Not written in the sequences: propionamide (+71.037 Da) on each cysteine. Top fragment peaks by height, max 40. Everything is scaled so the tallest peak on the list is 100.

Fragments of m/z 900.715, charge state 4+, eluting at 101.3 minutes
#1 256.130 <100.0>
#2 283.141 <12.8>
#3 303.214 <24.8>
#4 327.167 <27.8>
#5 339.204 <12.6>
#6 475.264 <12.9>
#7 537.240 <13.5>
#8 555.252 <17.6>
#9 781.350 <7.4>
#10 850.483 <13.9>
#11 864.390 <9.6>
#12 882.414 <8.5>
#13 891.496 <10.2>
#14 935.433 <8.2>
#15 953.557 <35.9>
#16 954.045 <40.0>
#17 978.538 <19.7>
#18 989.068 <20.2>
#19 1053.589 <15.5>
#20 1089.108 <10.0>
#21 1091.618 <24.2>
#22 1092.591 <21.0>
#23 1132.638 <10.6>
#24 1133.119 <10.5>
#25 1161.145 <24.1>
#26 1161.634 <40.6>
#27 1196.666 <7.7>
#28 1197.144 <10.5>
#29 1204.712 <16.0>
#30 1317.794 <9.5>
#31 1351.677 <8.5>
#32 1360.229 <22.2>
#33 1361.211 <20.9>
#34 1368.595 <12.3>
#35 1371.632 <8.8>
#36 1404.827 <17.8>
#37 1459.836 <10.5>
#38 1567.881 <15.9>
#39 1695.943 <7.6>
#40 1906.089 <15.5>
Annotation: 256.13 -> b3, 953.56 -> y16^2, 327.17 -> b4, 303.21 -> y2, 1091.62 -> y9, 1161.15 -> y21^2, 1360.23 -> y25^2, 989.07 -> y17^2, 978.54 -> y8, 1404.83 -> y12, 1204.71 -> y10, 1567.88 -> y13, 1906.09 -> y16, 1053.59 -> y18^2, 850.48 -> y7, 475.26 -> y4, 283.14 -> APN internal, 339.20 -> PLQ internal, 1132.64 -> y20^2, 1089.11 -> y19^2, 864.39 -> b11-NH3, 1317.79 -> y11, 1196.67 -> y22^2, 1695.94 -> y14
Peptide: (ac)-AAAAPNAGGSAPETAGSAEAPLQYSLLLQYLVGDKR
P(correct): 0.99
Next best: none
Molecular formula: C158H251N43O53 | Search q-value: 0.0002 | From protein: Mitochondrial import inner membrane translocase subunit Tim22 (TIMM22, Q9Y584)

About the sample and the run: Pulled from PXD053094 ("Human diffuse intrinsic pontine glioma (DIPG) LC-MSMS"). The sample originates from Homo sapiens. Sample details: material: anti-Flag immunoprecipitate from whole-cell lysate; extract: Flag affinity pull-down, SDS-PAGE gel bands. Proteins were subjected to digestion with trypsin. The instrument was Q Exactive HF, and the fragmentation method was HCD.